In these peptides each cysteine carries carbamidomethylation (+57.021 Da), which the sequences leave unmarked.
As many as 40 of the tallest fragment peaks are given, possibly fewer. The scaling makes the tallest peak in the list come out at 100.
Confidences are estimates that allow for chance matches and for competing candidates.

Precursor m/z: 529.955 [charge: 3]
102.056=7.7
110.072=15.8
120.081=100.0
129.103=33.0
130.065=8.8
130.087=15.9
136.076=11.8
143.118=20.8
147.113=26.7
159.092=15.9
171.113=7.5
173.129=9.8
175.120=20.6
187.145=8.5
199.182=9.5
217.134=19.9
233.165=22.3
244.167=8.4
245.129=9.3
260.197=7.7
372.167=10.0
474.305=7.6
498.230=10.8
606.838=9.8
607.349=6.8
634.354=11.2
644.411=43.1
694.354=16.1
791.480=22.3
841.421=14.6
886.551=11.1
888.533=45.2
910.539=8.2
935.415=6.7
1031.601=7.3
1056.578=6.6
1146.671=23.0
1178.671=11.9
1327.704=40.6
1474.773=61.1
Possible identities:
1) LFDRPPIDWSTLK [98%]
Explained intensity: 47% | Bond coverage: 7 of 12 | From protein: Dynein heavy chain, putative (Tb07.29K4.310, Q57VT8) | Position in protein: 813-825 | Neutral mass: 1586.843 Da
Annotation:
120.08  immonium F
129.10  y1-H2O
130.09  y1-NH3
147.11  y1
159.09  immonium W
233.17  a2
260.20  y2
606.84  y10²⁺
634.35  y5
1056.58  y9
1327.70  y11
1474.77  y12

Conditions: Derived from Trypanosoma brucei. Experimental condition: material: cells; time: bloodstream form. Peptides were generated by digestion with trypsin. Data acquired on Q Exactive. Processing: isotope clusters collapsed and converted to charge 1; other peaks left as measured.